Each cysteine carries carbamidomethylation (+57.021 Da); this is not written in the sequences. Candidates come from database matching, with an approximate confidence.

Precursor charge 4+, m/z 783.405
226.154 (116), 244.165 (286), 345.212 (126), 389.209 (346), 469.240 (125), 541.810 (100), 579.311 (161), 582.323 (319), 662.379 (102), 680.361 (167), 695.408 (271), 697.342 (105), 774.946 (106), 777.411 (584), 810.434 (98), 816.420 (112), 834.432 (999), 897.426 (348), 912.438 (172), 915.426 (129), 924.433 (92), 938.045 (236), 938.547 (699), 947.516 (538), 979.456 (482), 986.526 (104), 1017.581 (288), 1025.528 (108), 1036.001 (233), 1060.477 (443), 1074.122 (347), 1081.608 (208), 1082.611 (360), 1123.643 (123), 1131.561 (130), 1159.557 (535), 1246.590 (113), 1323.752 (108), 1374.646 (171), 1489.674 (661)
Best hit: AYLRDFMYVSQDPKDQLLLGPTYATPK [very high]
Modifications: none
Molecular formula: C144H220N34O42S
Intensity explained: 66%
Bonds covered: 15 of 26
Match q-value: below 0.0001
Taxon: Homo sapiens
Stretches of unproven order: A1-M7, Y8-V9, P13-D15, Y23-A24, P26-K27
Fragment assignments: 244.165: y_2, 345.212: y_3, 579.311: y_5, 680.361: y_6, 777.411: y_7, 389.209: y_7++, 834.432: y_8, 947.516: y_9, 986.526: y_18++, 897.426: b_7, 1159.557: b_9, 1246.590: b_10, 1374.646: b_11, 1489.674: b_12, 915.426: b_15++, 979.456: b_16++, 1036.001: b_17++, 226.154: y_2-H2O, 816.420: y_8-H2O, 1131.561: a_9, 469.240: internal QDPK, 582.323: internal PKDQL, 695.408: internal PKDQLL

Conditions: The study covers Homo sapiens and Mus musculus. Proteolysis: trypsin. The mass spectrometer was Q Exactive.